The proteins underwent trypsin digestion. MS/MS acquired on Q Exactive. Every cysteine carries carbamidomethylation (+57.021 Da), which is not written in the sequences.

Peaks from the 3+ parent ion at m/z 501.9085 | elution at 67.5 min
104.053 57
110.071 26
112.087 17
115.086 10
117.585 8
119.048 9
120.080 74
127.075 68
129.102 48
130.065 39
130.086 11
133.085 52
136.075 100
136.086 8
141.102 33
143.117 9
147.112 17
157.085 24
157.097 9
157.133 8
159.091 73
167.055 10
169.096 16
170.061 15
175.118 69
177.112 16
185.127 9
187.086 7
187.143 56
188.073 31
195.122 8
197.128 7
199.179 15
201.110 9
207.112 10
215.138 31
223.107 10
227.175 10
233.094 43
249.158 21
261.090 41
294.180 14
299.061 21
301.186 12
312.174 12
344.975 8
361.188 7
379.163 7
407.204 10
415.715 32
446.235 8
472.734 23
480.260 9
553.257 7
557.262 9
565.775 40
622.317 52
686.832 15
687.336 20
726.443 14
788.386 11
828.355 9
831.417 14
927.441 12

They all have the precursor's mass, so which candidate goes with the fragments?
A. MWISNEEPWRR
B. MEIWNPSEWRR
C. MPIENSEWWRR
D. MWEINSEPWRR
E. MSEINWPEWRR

B, which is MEIWNPSEWRR. In terms of matched b and y ions, the counts are 2 for A, 7 for B, 2 for C, 4 for D and 2 for E.

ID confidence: high, 99%
Assignments: W immonium = 159.09 | y_1 = 175.12 | M immonium = 104.05 | y_9^2 = 622.32 | a_2 = 233.09 | b_2 = 261.09 | y_8^2 = 565.78 | y_6^2 = 415.72 | y_7^2 = 472.73 | y_10^2 13C = 687.34 | R-NH3 immonium = 112.09 | y_10^2 = 686.83 | y_7-NH3 = 927.44 | y_6-NH3^2 = 407.20 | y_8-NH3^2 = 557.26